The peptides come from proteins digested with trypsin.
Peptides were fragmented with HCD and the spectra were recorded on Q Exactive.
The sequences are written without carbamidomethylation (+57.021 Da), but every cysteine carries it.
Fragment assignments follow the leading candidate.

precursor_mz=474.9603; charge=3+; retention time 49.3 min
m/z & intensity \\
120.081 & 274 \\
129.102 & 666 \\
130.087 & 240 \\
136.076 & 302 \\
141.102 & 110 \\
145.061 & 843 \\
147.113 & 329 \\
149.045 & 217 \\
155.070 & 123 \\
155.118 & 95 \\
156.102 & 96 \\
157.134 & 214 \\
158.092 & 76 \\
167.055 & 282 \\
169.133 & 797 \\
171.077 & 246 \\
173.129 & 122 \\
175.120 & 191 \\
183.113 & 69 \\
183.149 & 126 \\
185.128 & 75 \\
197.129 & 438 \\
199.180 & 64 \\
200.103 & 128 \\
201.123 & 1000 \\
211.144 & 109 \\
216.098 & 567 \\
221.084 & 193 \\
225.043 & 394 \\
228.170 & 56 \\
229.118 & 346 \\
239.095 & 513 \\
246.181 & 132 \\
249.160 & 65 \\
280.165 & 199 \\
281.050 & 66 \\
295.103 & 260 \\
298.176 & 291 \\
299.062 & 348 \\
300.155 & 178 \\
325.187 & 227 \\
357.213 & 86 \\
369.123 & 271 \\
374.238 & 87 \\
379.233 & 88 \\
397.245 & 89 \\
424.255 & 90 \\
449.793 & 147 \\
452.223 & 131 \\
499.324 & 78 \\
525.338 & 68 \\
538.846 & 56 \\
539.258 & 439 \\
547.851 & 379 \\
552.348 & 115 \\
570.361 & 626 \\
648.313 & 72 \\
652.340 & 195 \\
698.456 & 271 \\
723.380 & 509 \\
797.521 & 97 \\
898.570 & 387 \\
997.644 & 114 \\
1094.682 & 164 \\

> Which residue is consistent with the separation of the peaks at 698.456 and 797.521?
The residue mass of valine (V) is 99.068, which matches the gap of 99.065.

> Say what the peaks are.
129.10 (y1-18); 130.09 (y1-17); 145.06 (b2); 147.11 (y1); 216.10 (b3); 228.17 (y2-18); 246.18 (y2); 280.17 (int. PVT-18); 298.18 (int. PVT); 325.19 (int. PVQ); 357.21 (y3-17); 374.24 (y3); 397.25 (int. PVTV); 424.26 (int. PVQV); 449.79 (y8^2+); 499.32 (y9^2+); 525.34 (int. PVTVK); 538.85 (y10-18^2+); 547.85 (y10^2+); 570.36 (y5); 698.46 (y6); 797.52 (y7); 898.57 (y8); 997.64 (y9)

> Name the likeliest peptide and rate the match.
SGALPVTVKPVQVK
Probability correct: 99%

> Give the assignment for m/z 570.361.
m/z 570.361 is y5: the last 5 residues (PVQVK), charge 1+.

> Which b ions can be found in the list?
b2 and b3.

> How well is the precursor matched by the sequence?
The calculated m/z equals 474.9608; accordingly, the error equals -1.1 ppm.